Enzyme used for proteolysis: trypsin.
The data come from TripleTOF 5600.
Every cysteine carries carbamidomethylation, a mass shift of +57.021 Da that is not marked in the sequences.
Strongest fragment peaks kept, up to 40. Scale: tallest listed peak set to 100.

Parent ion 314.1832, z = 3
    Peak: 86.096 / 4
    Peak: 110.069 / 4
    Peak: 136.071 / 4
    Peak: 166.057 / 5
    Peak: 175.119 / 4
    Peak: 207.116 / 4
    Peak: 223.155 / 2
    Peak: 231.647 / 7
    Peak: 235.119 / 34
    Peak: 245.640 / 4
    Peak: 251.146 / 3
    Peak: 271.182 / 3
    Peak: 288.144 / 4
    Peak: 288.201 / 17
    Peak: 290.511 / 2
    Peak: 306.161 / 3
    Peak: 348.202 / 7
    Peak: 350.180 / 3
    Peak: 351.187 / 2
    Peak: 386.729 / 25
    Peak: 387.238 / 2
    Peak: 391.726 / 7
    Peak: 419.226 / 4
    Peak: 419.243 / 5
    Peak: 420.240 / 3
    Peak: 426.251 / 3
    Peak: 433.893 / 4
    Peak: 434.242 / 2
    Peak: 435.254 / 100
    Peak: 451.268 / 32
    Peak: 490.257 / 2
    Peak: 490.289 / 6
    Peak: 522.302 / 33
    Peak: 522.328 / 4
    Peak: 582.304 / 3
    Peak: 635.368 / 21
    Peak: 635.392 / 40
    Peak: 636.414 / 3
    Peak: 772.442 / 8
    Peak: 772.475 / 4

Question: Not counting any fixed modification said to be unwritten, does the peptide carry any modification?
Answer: No modifications to list.

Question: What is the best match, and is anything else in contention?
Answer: APHLAYLR, 0.99

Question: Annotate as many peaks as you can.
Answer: 86.10 [imm(L/I)], 110.07 [imm(H)], 175.12 [y(1)], 235.12 [int. PH], 245.64 [b(5)(2+)], 271.18 [y(2)-17], 288.14 [b(3)-18], 288.20 [y(2)], 306.16 [b(3)], 348.20 [int. PHL], 386.73 [y(6)(2+)], 419.24 [b(4)], 434.24 [y(3)-17], 435.25 [y(7)(2+)], 451.27 [y(3)], 522.30 [y(4)], 582.30 [int. PHLAY], 635.39 [y(5)], 772.44 [y(6)]